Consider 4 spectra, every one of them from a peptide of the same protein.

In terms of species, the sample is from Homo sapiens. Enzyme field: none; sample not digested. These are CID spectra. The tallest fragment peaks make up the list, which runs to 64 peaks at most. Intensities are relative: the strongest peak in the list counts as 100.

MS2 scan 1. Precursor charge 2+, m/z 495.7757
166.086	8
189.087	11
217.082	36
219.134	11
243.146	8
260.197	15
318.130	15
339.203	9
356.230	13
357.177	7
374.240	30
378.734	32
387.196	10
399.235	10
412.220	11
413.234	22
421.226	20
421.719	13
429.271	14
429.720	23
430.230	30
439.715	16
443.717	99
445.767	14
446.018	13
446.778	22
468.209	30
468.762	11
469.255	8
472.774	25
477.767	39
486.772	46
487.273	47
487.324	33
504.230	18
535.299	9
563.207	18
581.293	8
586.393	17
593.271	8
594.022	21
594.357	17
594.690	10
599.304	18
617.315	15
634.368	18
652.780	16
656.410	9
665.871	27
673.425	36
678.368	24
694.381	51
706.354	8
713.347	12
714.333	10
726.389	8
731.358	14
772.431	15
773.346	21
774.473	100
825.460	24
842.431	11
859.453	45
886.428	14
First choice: SETSVLNKL
Estimated probability: 0.99
Ion assignments: 189.087 [a2], 217.082 [b2], 243.146 [int NK], 260.197 [y2], 318.130 [b3], 356.230 [y3-H2O], 374.240 [y3], 378.734 [y7-H2O++], 421.226 [b8-H2O++], 421.719 [b8-NH3++], 430.230 [b8++], 486.772 [prec-H2O++], 487.273 [prec-H2O++ iso1], 487.324 [y4], 504.230 [b5], 586.393 [y5], 599.304 [b6-H2O], 617.315 [b6], 673.425 [y6], 713.347 [b7-H2O], 714.333 [b7-NH3], 731.358 [b7], 774.473 [y7], 842.431 [b8-NH3], 859.453 [b8]

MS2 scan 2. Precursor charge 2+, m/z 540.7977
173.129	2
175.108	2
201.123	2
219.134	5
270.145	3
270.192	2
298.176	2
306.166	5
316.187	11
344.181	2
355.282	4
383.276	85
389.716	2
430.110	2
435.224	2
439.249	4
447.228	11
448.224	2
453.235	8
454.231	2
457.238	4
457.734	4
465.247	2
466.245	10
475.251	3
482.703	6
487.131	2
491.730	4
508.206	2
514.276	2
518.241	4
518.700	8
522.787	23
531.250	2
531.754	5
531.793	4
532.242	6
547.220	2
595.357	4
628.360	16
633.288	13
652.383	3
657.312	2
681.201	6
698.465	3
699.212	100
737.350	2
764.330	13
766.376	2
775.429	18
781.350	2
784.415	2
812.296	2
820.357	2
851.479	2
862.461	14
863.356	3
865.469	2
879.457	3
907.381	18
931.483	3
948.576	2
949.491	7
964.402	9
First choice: RLMNIFSSL
Estimated probability: 0.99
Ion assignments: 201.123 [y2-H2O], 219.134 [y2], 270.192 [b2], 306.166 [y3], 435.224 [y4-H2O], 453.235 [y4], 466.245 [b8-H2O++], 475.251 [b8++], 531.793 [prec-H2O++], 628.360 [b5], 775.429 [b6], 862.461 [b7], 931.483 [b8-H2O], 949.491 [b8]

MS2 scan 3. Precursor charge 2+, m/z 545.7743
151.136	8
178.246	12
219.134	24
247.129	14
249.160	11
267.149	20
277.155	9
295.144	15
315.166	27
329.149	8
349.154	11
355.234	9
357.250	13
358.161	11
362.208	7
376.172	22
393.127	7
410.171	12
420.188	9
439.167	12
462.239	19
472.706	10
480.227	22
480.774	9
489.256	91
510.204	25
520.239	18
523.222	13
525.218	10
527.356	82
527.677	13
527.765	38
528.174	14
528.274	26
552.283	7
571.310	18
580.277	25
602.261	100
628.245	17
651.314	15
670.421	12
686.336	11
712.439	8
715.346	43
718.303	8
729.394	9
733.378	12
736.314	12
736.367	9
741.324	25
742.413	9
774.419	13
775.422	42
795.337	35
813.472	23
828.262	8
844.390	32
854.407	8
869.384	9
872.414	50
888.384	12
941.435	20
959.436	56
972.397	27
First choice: QLISEDWSL
Estimated probability: 0.99
Ion assignments: 219.134 [y2], 355.234 [b3], 520.239 [y4], 571.310 [b5], 686.336 [b6], 718.303 [y6-H2O], 736.314 [y6], 854.407 [b7-H2O], 872.414 [b7], 941.435 [b8-H2O]

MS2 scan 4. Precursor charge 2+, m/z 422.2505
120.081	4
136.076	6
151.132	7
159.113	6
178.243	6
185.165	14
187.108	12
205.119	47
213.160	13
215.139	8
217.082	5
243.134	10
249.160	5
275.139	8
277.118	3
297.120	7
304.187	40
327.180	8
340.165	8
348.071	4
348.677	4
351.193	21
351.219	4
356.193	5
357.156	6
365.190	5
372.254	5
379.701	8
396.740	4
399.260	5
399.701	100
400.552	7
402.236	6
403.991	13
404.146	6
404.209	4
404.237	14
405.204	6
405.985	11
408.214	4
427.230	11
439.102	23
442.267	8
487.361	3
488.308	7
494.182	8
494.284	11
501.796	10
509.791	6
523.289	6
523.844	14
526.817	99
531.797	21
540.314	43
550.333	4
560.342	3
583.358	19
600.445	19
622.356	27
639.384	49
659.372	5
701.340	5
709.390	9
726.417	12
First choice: ALGNALVSV
Estimated probability: 0.99
Ion assignments: 187.108 [y2-H2O], 205.119 [y2], 304.187 [y3], 356.193 [b4], 399.260 [y4-H2O], 427.230 [b5], 488.308 [y5], 523.289 [b6-NH3], 540.314 [b6], 622.356 [b7-NH3], 639.384 [b7], 659.372 [y7], 709.390 [b8-NH3], 726.417 [b8]

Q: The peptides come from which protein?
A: ATP-binding cassette sub-family A member 13 (ABCA13, Q86UQ4).